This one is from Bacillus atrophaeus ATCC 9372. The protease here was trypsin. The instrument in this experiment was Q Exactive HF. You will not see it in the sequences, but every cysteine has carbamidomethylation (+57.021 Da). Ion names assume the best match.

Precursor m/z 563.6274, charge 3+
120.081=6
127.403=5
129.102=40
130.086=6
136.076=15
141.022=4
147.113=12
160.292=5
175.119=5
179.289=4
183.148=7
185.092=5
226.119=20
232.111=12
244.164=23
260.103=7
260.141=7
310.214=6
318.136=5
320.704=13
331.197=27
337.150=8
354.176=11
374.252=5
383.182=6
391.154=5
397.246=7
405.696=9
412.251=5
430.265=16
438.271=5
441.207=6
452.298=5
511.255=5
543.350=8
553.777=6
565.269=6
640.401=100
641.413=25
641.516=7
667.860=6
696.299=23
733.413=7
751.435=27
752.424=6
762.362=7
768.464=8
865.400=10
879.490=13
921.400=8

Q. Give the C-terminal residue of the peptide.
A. The residue is lysine (K).

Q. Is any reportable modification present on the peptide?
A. Nope.

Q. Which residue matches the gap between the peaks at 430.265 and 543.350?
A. That is a gap of 113.085, so it matches leucine or isoleucine (L/I) (residue mass 113.084).

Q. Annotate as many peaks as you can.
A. 147.113 y1 | 244.164 y2 | 331.197 y3 | 430.265 y4 | 543.350 y5 | 640.401 y6 | 320.704 y6^2 | 768.464 y7 | 260.141 b2 | 696.299 b6 | 129.102 y1-H2O | 130.086 y1-NH3 | 412.251 y4-H2O | 751.435 y7-NH3 | 879.490 y8-NH3 | 185.092 int. SP | 226.119 int. PQ | 310.214 int. PIV | 354.176 int. PQQ | 397.246 int. PIVS | 438.271 int. QPIV | 441.207 int. SPQQ | 136.076 imm Y

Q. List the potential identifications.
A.
1. MKEGYSPQQPIVSPK: 0.99

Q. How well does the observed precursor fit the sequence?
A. Theory gives m/z 563.6274; the error is then 0.0 ppm.